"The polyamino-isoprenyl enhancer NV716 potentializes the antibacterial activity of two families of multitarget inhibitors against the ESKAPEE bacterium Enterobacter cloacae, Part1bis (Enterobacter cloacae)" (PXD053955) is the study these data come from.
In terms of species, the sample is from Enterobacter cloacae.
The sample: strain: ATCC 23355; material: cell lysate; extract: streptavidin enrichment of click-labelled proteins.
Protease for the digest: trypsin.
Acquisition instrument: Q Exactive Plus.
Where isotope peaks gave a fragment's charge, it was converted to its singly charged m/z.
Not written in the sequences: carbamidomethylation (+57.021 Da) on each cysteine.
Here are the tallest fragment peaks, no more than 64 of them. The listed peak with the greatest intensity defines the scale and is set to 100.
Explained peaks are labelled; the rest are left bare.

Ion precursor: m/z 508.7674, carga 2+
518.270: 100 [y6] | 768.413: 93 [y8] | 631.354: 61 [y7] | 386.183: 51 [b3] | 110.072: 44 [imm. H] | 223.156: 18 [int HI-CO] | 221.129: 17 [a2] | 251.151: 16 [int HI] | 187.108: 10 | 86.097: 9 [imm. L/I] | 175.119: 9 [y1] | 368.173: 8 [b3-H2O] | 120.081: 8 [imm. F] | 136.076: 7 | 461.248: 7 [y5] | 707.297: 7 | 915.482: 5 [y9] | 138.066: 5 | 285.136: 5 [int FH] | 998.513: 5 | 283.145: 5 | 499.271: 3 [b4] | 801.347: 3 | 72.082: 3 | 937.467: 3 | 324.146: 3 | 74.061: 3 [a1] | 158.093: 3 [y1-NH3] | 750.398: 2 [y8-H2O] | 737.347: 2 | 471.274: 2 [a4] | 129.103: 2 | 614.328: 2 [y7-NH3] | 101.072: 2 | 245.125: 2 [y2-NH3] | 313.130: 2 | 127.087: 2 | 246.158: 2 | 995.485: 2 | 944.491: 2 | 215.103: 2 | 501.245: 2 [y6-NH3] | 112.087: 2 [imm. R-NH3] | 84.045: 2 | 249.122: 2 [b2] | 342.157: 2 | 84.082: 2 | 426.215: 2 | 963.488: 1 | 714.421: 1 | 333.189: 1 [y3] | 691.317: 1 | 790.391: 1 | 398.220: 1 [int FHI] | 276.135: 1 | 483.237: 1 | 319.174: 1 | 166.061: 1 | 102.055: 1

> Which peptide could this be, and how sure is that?
TFHIGGAASR (prob. 99%)

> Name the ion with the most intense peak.
For m/z 518.270, the assignment is y6: the last 6 residues (GGAASR), charge 1+.

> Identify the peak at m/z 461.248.
The signal at m/z 461.248 is annotated y5: the last 5 residues (GAASR), charge 1+.

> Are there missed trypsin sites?
No, none.